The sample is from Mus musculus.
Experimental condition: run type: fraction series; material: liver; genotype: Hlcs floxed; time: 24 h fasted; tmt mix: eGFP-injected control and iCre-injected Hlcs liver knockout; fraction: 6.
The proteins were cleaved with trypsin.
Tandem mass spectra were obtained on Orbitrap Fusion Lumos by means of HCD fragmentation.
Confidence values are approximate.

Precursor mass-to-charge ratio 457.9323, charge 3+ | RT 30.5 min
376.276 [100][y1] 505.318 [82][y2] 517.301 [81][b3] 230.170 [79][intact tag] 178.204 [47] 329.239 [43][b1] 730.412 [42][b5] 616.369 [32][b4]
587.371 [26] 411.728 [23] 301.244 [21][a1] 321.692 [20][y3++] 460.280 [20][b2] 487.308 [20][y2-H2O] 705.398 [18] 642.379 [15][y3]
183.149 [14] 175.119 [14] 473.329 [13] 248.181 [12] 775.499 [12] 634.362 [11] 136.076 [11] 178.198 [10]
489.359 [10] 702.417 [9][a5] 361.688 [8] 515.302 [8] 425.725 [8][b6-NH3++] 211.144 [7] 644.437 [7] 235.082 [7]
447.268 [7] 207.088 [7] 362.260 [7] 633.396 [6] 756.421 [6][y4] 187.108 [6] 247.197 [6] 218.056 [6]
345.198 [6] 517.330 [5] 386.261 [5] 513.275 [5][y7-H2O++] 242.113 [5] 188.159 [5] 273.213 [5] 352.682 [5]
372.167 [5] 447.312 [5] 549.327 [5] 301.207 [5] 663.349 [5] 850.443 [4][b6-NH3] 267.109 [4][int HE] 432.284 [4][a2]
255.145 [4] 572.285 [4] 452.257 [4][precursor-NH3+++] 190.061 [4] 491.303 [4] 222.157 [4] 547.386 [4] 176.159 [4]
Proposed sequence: [TMT6plex]-VMGVNHEK[TMT6plex], 0.99
Molecular formula: C54[13C]8H104N14[15N]2O16S | Share of listed intensity explained: 61% | Backbone bonds with an ion: 7 of 7 | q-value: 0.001 | Order taken from the database: none